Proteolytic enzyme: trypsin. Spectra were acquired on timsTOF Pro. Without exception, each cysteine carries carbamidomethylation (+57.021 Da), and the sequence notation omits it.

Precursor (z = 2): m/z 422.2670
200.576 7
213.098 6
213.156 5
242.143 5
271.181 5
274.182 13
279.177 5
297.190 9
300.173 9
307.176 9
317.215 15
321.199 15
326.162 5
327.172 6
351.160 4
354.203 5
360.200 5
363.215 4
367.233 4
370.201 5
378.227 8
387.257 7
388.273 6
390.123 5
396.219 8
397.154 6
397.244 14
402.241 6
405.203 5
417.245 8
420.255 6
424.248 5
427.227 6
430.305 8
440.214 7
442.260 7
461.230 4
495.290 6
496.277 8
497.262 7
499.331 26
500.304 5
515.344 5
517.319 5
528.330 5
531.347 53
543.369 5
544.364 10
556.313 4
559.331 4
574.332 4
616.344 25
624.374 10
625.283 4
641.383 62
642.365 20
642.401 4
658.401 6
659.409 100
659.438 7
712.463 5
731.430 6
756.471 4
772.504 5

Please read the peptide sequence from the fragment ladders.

Neutral mass 842.519 Da (precursor m/z 422.2670, 2+).

Series: y; read from: C-terminus; start: water plus a proton (19.018):
y(n) 317.215: +298.197 = an unassigned stretch
y(n) 430.305: +113.090 = L/I
y(n) 531.347: +101.042 = T
y(n) 659.409: +128.062 = Q
y(n) 772.504: +113.095 = L/I
MH+ - last y ion: 71.02 = A

What the steps support is ALQTL[298.197 Da]; they leave the rest open. Leu and Ile weigh the same, so both are written L.

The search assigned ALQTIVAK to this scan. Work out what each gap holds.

VAK accounts for the 298.197 gap (calc. 298.200).
Total: 842.523 Da calculated, 842.519 Da from the precursor.

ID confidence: near certain
Peaks accounted for: 317.215 y3, 321.199 y6-H2O++, 396.219 b4-H2O, 430.305 y4, 531.347 y5, 659.409 y6, 772.504 y7